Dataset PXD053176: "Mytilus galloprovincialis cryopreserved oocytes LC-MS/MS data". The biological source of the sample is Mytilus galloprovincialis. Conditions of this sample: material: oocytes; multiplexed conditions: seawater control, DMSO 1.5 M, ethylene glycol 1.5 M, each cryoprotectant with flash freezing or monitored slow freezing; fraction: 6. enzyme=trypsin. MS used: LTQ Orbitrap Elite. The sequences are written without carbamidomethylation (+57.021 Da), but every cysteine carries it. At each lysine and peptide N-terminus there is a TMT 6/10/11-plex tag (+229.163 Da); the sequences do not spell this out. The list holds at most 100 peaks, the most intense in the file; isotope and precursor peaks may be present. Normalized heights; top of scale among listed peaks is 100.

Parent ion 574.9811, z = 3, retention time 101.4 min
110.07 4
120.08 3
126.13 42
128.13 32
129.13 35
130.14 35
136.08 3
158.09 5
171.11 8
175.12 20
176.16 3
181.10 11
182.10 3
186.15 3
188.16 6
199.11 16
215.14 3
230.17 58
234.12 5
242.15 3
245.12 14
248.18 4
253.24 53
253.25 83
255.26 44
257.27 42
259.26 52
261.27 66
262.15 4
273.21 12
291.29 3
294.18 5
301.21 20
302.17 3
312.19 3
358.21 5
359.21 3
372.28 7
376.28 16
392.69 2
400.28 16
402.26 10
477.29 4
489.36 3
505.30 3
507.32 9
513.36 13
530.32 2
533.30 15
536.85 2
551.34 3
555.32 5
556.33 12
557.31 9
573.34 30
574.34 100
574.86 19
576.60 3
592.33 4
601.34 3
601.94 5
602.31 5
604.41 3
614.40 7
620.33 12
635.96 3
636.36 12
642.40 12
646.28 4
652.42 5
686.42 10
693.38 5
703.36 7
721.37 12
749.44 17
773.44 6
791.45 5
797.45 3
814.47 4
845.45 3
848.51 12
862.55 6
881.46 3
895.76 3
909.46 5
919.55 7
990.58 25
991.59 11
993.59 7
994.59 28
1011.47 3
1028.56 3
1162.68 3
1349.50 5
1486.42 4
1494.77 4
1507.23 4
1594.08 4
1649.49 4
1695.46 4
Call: ATMSTTSQLPTISR - firm
Modified residues: only the fixed ones
Elemental formula: C69[13C]4H128N19[15N]O25S
Monoisotopic mass: 1721.9185 Da
Matched intensity: 32%
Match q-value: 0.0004
Protein match: Uncharacterized protein (MGAL_10B019241, A0A8B6D784)
Protein's organism: Mytilus galloprovincialis
Ion assignments:
  175.12 y1
  262.15 y2
  573.34 y5
  686.42 y6
  814.47 y7
  301.21 b1
  402.26 b2
  533.30 b3
  620.33 b4
  721.37 b5
  909.46 b7
  158.09 y1-NH3
  245.12 y2-NH3
  358.21 y3-NH3
  555.32 y5-H2O
  797.45 y7-NH3
  602.31 b4-H2O
  703.36 b5-H2O
  273.21 a1
  505.30 a3
  592.33 a4
  693.38 a5
  881.46 a7
  230.17 tag ion
  126.13 reporter ion
  128.13 reporter ion
  129.13 reporter ion
  130.14 reporter ion